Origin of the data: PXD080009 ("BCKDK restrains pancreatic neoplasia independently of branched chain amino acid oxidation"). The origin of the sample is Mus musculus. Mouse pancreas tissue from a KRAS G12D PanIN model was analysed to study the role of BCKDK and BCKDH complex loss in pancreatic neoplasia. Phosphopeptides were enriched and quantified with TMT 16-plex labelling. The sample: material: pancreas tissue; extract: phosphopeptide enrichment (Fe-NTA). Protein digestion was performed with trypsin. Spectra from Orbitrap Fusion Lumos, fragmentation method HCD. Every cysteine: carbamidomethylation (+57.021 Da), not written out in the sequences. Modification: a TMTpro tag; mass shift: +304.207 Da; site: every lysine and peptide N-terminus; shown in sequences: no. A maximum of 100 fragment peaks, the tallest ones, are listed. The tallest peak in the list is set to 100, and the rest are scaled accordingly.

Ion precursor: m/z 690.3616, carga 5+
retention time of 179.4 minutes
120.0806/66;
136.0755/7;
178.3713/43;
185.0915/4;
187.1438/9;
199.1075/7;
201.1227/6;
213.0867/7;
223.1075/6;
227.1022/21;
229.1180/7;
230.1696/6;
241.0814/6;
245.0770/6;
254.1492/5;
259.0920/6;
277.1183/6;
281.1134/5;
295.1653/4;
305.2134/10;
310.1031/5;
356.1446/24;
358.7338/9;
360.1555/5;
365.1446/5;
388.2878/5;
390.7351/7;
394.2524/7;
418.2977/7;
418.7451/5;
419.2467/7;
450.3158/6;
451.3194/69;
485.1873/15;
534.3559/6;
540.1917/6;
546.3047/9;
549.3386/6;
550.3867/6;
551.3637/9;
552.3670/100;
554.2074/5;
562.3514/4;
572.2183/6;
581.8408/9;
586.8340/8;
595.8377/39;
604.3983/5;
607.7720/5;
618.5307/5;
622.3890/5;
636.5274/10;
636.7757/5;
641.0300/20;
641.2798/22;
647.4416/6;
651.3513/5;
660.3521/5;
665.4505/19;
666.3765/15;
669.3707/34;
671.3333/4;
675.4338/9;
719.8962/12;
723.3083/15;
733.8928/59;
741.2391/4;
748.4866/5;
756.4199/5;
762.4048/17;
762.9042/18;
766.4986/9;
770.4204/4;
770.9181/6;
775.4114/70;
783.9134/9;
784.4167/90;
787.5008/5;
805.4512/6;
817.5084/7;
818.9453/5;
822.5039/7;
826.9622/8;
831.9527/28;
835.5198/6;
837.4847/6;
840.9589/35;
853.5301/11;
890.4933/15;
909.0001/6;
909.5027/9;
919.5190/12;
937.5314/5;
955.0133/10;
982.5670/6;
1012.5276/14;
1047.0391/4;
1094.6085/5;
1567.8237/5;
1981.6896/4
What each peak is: 451.3194 y1 +K | 552.3670 y2 +T | 665.4505 y3 +L | 766.4986 y4 +T | 853.5301 y5 +S | 982.5670 y6 +E | 546.3047 b7++ | 595.8377 b8++ +V | 669.3707 b9++ +F | 733.8928 b10++ +E | 1567.8237 b11 +T | 784.4167 b11++ | 840.9589 b12++ +L | 890.4933 b13++ +V | 955.0133 b14++ +E | 1012.5276 b15++ +D | 534.3559 y2-H2O | 647.4416 y3-H2O | 748.4866 y4-H2O | 835.5198 y5-H2O | 660.3521 y9-H2O++ | 586.8340 b8-H2O++ | 775.4114 b11-H2O++ | 831.9527 b12-H2O++ | 1047.0391 b16-H2O++ | 185.0915 internal-SP | 199.1075 internal-PE-CO | 201.1227 internal-LD-CO | 227.1022 internal-PE | 229.1180 internal-LD | 241.0814 internal-EE-H2O | 245.0770 internal-ED | 259.0920 internal-EE | 277.1183 internal-FE | 356.1446 internal-PEE | 485.1873 internal-PEEE | 572.2183 internal-PEEES | 120.0806 immonium F | 305.2134 whole tag
Interpretation: SLDRVESVFETLVEDSPEEESTLTK
Confidence: 0.98
Modified residues: only the fixed ones | Error: -2.5 ppm | Bond coverage: 15 of 24 | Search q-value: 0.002 | Taxon: Mus musculus | Specificity: one end was not made by the enzyme | Order not fixed by the main ion series: S1-S7, S16-E19